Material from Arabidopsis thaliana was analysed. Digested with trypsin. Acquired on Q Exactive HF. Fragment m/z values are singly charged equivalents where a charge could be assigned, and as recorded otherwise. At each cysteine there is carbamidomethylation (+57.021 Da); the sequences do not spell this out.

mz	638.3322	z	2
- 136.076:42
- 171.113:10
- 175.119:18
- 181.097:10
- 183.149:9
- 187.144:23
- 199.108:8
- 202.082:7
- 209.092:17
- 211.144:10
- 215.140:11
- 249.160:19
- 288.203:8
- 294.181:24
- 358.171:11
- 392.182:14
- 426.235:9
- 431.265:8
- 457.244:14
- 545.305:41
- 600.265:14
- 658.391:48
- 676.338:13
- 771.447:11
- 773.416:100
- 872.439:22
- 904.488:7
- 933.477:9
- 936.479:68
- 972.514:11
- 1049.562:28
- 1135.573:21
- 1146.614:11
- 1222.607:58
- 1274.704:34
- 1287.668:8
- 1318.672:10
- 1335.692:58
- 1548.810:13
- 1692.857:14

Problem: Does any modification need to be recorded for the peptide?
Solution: Yes: methylation on E8.

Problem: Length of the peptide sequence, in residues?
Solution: Peptide length = 10 residues.

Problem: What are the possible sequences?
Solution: EPLYDINE(+14.02)LR 90%

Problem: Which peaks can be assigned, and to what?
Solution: 175.119 y1, 288.203 y2, 431.265 y3, 545.305 y4, 658.391 y5, 773.416 y6, 936.479 y7, 1049.562 y8, 1146.614 y9, 209.092 b2-18, 600.265 b5-18, 199.108 a2, 183.149 int PL-28, 211.144 int PL, 392.182 int LYD, 136.076 immonium Y

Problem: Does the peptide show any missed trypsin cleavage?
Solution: No site was missed.

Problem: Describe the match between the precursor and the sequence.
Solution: Theoretical m/z = 638.3326, thus error = -0.6 ppm.